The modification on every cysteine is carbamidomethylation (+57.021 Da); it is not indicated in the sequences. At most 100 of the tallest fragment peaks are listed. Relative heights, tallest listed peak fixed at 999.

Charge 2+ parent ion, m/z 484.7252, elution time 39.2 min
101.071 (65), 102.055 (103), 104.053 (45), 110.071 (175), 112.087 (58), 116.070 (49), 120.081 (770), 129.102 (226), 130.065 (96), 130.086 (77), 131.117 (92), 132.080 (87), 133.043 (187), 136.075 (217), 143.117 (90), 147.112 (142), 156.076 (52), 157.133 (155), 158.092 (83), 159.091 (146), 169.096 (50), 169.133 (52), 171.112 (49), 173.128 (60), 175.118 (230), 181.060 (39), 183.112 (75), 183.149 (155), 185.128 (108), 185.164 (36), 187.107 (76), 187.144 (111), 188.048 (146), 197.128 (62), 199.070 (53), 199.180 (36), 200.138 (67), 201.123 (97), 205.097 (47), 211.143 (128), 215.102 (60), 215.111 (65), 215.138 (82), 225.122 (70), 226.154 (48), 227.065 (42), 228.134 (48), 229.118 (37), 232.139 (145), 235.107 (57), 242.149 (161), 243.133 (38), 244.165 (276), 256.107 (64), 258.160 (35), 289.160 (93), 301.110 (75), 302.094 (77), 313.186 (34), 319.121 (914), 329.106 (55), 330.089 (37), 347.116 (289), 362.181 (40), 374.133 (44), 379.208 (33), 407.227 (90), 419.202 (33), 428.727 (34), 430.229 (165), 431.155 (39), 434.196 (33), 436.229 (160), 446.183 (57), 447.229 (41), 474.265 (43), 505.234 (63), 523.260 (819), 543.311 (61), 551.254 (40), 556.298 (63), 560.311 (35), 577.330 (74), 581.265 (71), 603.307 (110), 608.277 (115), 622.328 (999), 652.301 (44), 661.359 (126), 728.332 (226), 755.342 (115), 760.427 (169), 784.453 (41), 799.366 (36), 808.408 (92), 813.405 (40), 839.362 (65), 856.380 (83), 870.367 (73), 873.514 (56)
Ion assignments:
mz,ion
622.33,y6
319.12,a2
523.26,y5
120.08,imm F
347.12,b2
175.12,y1
133.04,a1
436.23,y4
159.09,imm W
232.14,y2
808.41,y7
158.09,y1-NH3
187.11,int. VS
215.11,y2-NH3
112.09,imm R-NH3
446.18,b3
329.11,b2-H2O
169.10,int. VS-H2O
205.10,int. GF
362.18,y3-NH3
419.20,y4-NH3
379.21,y3
Top hit: CWVSGFGR
ID confidence: 0.99
Precursor error: +2.5 ppm
Share of listed intensity explained: 45%
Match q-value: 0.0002
Source protein: Uncharacterized protein LOC116301615 (LOC116301615, A0A6P8IID2)
Peptide ends: one end was not made by the enzyme
Stretches of unproven order: none

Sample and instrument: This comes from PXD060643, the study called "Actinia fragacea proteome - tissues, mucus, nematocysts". The sample material stems from Actinia fragacea. Sample details: extract: SDT buffer protein extract, trypsin digest. The digestion used trypsin. Instrument of acquisition: Q Exactive HF.